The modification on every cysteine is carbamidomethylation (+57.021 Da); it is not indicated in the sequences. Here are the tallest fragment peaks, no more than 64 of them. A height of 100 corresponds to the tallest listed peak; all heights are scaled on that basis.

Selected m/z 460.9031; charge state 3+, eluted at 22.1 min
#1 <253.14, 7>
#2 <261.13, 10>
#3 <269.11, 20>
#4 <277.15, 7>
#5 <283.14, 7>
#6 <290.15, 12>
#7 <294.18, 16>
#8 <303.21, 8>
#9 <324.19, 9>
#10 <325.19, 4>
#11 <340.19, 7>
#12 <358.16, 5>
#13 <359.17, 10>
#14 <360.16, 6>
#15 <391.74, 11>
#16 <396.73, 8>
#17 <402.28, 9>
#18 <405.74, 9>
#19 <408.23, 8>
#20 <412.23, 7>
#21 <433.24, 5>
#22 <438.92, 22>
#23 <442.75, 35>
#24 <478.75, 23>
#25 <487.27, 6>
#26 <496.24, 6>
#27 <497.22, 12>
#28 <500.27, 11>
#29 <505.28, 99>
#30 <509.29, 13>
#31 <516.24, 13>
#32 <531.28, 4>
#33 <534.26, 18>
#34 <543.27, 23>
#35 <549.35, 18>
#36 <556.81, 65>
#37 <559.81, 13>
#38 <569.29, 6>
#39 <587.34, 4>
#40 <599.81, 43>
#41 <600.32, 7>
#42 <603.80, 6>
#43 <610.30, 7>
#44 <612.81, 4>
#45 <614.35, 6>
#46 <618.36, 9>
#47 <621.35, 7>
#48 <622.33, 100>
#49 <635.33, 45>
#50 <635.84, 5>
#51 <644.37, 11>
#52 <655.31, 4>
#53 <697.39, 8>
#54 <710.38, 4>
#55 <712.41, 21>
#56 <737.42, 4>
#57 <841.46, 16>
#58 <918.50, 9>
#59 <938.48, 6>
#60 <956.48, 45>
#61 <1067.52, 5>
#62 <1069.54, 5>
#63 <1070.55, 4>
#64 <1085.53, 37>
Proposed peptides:
#1 HMLDLVRPEDR (confidence 90%)
PTMs: none; Molecular formula: C58H97N19O18S; Calculated monoisotopic mass: 1379.6980 Da; Precursor error: -7.6 ppm; Matched intensity: 29%; Backbone bonds with an ion: 8 of 10; Precursor neutral mass: 1379.687 Da; Residues whose order the peaks leave open: V6-R7, P8-E9
Explained peaks: 269.11 = b(2), 290.15 = y(2), 360.16 = internal MLD, 433.24 = b(7)^2, 442.75 = y(7)^2, 497.22 = b(4), 500.27 = y(8)^2, 516.24 = y(4), 556.81 = y(9)^2, 603.80 = b(10)^2, 610.30 = b(5), 622.33 = y(10)^2
Likely interfering peptide: IALEDEYFVKR, 3+, precursor 461.58. Ions: 303.21 = y(2), 402.28 = y(3), 549.35 = y(4), 712.41 = y(5), 841.46 = y(6), 956.48 = y(7), 1085.53 = y(8)

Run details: The sample comes from Myxococcus xanthus. Conditions of this sample: material: cells; treatment: biotin 100 µM and cephalexin 35 µg/ml; time: 4 h; medium: 1% CTT liquid medium; extract: streptavidin enrichment of biotinylated proteins, on-bead tryptic digest. Digestion was done with trypsin. MS/MS on Orbitrap Exploris 480, fragmentation by HCD.